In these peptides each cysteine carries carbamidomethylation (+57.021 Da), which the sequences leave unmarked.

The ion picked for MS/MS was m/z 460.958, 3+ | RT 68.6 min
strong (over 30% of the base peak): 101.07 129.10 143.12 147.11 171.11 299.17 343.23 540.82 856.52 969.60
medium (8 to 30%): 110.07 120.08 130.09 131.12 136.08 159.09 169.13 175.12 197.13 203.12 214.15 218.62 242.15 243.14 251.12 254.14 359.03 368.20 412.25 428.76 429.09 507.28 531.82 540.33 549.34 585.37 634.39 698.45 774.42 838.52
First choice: IGLQIGTLNKPVK
Estimated probability: 0.99
Modified residues: none
Explained intensity: 75%
Backbone bonds with an ion: 9 of 12
Ions assigned: imm Q (101.07), y1-H2O (129.10), y1-NH3 (130.09), a2 (143.12), y1 (147.11), internal-PV-CO (169.13), b2 (171.11), internal-PV (197.13), internal-LQ-CO (214.15), internal-LQ (242.15), internal-NK (243.14), internal-GLQ (299.17), y3 (343.23), b4 (412.25), y8 2+ (428.76), y10-H2O 2+ (540.33), y10-NH3 2+ (540.82), y10 2+ (549.34), y5 (585.37), y12 2+ (634.39), y6 (698.45), y8-H2O (838.52), y8 (856.52), y9 (969.60)

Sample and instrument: Origin (species): Bacillus atrophaeus ATCC 9372. The enzyme used for digestion was trypsin. Mass spectrometer: Q Exactive HF.